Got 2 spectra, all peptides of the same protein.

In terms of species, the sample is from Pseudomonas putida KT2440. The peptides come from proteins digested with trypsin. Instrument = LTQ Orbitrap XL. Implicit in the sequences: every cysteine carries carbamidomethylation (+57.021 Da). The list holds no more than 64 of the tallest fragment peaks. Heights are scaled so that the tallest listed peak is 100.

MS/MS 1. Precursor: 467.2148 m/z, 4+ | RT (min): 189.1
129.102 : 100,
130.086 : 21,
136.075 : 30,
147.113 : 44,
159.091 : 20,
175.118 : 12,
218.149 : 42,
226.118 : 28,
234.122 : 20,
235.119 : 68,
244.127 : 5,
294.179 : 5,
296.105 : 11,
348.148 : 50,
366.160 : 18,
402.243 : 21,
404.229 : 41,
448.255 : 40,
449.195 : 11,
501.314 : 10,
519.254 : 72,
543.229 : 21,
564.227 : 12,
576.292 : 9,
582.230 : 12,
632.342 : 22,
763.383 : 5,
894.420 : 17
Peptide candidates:
- HPMTDFDKMMLDWAK, 99%
Ion assignments:
mz,ion
129.102,y1-H2O
519.254,y4
235.119,b2
348.148,b3-H2O
147.113,y1
218.149,y2
404.229,y3
632.342,y5
543.229,b9-H2O++
130.086,y1-NH3
159.091,imm(W)
366.160,b3
894.420,y7
582.230,b5
564.227,b5-H2O
449.195,b4-H2O
244.127,internal DK
763.383,y6

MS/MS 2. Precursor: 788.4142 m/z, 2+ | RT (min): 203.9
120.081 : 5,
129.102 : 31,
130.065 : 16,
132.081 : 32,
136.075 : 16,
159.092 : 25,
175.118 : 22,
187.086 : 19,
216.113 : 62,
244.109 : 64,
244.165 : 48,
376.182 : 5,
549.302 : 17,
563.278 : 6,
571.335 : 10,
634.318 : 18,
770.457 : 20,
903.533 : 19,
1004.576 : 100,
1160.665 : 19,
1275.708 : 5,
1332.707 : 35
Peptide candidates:
- GWGDGVTIQLFSAPK, 99%
Ion assignments:
mz,ion
1004.576,y9
244.109,b2
216.113,a2
244.165,y2
1332.707,y13
129.102,y1-H2O
159.092,imm(W)
903.533,y8
1160.665,y11
549.302,y5
1275.708,y12
120.081,imm(F)

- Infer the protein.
  Probable GTP-binding protein EngB (engB, Q88RK5).

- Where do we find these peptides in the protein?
  HPMTDFDKMMLDWAK (124-138), GWGDGVTIQLFSAPK (173-187).

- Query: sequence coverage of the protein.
  Out of 210 residues, 30; that is 14%.